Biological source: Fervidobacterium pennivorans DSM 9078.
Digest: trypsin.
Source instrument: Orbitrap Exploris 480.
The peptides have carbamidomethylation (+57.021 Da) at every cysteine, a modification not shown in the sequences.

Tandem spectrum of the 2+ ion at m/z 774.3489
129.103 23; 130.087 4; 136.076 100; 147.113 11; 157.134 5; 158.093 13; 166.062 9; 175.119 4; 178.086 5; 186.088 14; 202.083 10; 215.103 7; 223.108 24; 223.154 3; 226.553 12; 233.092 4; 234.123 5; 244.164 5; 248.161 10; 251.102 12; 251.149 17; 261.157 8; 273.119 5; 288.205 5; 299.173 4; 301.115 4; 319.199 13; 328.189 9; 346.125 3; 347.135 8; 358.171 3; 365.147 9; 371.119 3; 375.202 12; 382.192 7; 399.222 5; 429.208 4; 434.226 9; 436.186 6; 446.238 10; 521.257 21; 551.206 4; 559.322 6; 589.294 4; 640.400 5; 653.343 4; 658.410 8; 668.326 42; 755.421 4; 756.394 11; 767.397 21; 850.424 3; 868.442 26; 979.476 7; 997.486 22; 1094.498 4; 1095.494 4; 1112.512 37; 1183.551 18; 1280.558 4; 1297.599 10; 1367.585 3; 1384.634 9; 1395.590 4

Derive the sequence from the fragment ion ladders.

A precursor at m/z 774.3489 with charge 2+ means a neutral mass of 1546.683 Da.

Here is the y series, read from the C-terminus and starting from water plus a proton (19.018):
y1 147.113: +128.095 = K
y2 248.161: +101.048 = T
y3 319.199: +71.038 = A
y4 434.226: +115.027 = D
y5 521.257: +87.031 = S
y6 668.326: +147.069 = F
y7 767.397: +99.071 = V
y8 868.442: +101.045 = T
y9 997.486: +129.044 = E
y10 1112.512: +115.026 = D
y11 1183.551: +71.039 = A
y12 1297.599: +114.048 = N
y13 1384.634: +87.035 = S
Taking the last y ion from MH+ leaves 163.06 = Y

b ions, from the N-terminus, starting at a proton (1.007):
b2 251.102: +250.095 = perhaps S + Y (order unknown)
b3 365.147: +114.045 = N
b4 436.186: +71.039 = A
b5 551.206: +115.020 = D

Match = YSNADETVFSDATK, mass (calc.) = 1546.679 Da.

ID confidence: high
Annotated peaks: 129.103 y1-H2O, 130.087 y1-NH3, 136.076 imm(Y), 147.113 y1, 158.093 int NA-CO, 186.088 int NA, 202.083 int SN, 223.108 a2, 233.092 b2-H2O, 248.161 y2, 251.102 b2, 273.119 int SNA, 301.115 int NAD, 319.199 y3, 346.125 int DET, 347.135 b3-H2O, 365.147 b3, 434.226 y4, 436.186 b4, 521.257 y5, 551.206 b5, 668.326 y6, 767.397 y7, 868.442 y8, 979.476 y9-H2O, 997.486 y9, 1094.498 y10-H2O, 1095.494 y10-NH3, 1112.512 y10, 1183.551 y11, 1280.558 y12-NH3, 1297.599 y12, 1384.634 y13